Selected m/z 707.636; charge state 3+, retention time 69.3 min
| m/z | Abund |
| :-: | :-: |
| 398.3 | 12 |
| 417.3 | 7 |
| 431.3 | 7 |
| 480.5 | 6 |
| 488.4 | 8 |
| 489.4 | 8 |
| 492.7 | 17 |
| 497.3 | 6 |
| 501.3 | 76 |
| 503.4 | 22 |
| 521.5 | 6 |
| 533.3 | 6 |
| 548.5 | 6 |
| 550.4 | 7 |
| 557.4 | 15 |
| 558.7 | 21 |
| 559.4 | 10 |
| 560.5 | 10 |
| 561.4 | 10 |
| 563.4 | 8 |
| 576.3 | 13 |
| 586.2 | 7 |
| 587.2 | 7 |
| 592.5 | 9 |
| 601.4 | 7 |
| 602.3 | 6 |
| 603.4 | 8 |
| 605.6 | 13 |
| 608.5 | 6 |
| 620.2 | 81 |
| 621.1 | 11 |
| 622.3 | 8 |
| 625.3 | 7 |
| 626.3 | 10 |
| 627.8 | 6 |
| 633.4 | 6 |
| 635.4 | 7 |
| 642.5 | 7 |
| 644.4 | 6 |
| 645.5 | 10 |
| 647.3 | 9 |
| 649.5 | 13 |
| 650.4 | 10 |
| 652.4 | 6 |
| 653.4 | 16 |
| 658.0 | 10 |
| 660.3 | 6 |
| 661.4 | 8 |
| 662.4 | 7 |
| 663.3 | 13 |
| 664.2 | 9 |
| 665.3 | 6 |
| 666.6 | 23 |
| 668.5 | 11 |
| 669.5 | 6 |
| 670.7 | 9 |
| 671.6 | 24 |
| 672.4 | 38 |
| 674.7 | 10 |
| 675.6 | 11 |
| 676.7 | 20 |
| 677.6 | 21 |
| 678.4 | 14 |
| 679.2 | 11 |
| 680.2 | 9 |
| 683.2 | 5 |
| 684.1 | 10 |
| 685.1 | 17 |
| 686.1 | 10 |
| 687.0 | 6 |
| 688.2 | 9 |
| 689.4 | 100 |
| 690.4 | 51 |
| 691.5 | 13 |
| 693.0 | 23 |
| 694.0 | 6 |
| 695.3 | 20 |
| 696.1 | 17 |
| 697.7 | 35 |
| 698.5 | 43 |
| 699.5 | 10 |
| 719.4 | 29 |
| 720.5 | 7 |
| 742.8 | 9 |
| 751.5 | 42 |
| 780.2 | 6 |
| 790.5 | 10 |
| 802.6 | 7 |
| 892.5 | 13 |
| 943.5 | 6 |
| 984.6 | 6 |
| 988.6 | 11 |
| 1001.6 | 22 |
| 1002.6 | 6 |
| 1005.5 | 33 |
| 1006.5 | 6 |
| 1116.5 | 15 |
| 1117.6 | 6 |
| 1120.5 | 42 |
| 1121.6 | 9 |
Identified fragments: 431.3 [y3-H2O], 501.3 [y9^2], 563.4 [y4], 576.3 [b4], 620.2 [y5], 621.1 [y5 13C], 663.3 [b5], 666.6 [b11^2], 672.4 [y12^2], 693.0 [b12-H2O^2], 719.4 [y6], 720.5 [y6 13C], 751.5 [b13^2], 790.5 [y7], 1001.6 [y9], 1002.6 [y9 13C], 1005.5 [b8], 1006.5 [b8 13C], 1116.5 [y10], 1117.6 [y10 13C], 1120.5 [b9], 1121.6 [b9 13C]
Interpretation: LC[Carbamidomethyl]QC[Propionamide]SDNIDPNAVGNC[Carbamidomethyl]NR
Posterior probability: 70%
Neutral mass: 2119.886 Da

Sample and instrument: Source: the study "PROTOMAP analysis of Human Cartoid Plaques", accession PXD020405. The sample originates from Homo sapiens. The digesting enzyme was trypsin. Spectra were acquired by CID fragmentation. Expect fragment mass errors of up to 0.5 m/z.